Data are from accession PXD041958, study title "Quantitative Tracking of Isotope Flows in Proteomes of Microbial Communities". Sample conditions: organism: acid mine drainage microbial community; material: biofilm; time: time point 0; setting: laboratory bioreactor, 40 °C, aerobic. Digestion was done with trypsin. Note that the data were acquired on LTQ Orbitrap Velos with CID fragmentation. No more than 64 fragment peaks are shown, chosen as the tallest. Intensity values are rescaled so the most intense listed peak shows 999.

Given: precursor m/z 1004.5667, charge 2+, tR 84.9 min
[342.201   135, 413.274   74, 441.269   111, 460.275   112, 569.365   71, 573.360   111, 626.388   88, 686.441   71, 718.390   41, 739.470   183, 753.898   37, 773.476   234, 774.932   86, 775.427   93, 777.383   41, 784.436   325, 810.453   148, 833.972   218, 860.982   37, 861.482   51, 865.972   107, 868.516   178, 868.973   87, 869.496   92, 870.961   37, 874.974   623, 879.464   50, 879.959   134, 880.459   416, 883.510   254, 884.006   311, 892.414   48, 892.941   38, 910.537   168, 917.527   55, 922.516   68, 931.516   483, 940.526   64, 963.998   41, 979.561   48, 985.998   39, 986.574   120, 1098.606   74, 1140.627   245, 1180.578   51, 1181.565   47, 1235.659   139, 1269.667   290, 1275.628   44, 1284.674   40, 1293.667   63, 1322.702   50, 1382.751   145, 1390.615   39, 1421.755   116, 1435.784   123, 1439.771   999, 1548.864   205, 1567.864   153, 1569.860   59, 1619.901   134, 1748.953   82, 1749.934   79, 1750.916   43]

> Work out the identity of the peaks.
- b3, 342.201
- a4, 413.274
- b4, 441.269
- y4, 460.275
- b5, 569.365
- y5, 573.360
- b6, 626.388
- y6, 686.441
- b13++, 718.390
- b7, 739.470
- y7, 773.476
- b14++, 774.932
- y14-H2O++, 775.427
- y14++, 784.436
- b15++, 810.453
- y15++, 833.972
- b16-H2O++, 865.972
- b8, 868.516
- b16++, 874.974
- y16++, 883.510
- y16++ isotope, 884.006
- y8, 910.537
- b17-H2O++, 922.516
- b17++, 931.516
- b10, 1098.606
- y10, 1140.627
- b11, 1235.659
- y11, 1269.667
- b12, 1322.702
- y12, 1382.751
- y13-H2O, 1421.755
- b13, 1435.784
- y13, 1439.771
- b14, 1548.864
- y14, 1567.864
- b15, 1619.901
- b16, 1748.953

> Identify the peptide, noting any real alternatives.
1. LEVVKGLEETHSLLAEIK, high